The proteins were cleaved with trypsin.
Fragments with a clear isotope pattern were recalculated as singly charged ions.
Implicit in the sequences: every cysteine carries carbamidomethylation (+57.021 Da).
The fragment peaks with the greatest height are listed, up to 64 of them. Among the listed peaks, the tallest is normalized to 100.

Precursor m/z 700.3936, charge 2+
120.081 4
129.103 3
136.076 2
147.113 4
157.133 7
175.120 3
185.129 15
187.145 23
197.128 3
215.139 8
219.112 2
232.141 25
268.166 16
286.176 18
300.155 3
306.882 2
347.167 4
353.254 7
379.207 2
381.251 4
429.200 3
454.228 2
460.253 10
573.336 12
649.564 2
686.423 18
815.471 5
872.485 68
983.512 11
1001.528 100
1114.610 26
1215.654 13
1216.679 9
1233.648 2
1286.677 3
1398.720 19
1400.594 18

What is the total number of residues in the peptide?
Residue count: 13.

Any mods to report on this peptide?
The answer is no.

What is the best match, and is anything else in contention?
  LATIEGEIIIDGR: firm

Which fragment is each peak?
y(1) 175.12
y(2) 232.14
y(3) 347.17
y(4) 460.25
y(5) 573.34
y(6) 686.42
y(7) 815.47
y(8) 872.49
y(9) 1001.53
y(10) 1114.61
y(11) 1215.65
b(2) 185.13
b(3) 286.18
y(9)-18 983.51
b(3)-18 268.17
b(4)-18 381.25
a(2) 157.13
internal-TI-28 187.15
internal-TI-18 197.13
internal-TI 215.14
internal-IEG 300.16
internal-IEGE 429.20

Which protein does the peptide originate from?
Probable multidrug resistance-associated protein lethal(2)03659 isoform X1 (LOC118263137, A0A9R0EFW1, Spodoptera frugiperda), residues 1223 to 1235 (other genes whose proteins hold it: 2).

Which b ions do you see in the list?
b2 and b3.

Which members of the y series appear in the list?
y1, y2, y3, y4, y5, y6, y7, y8, y9, y10 and y11.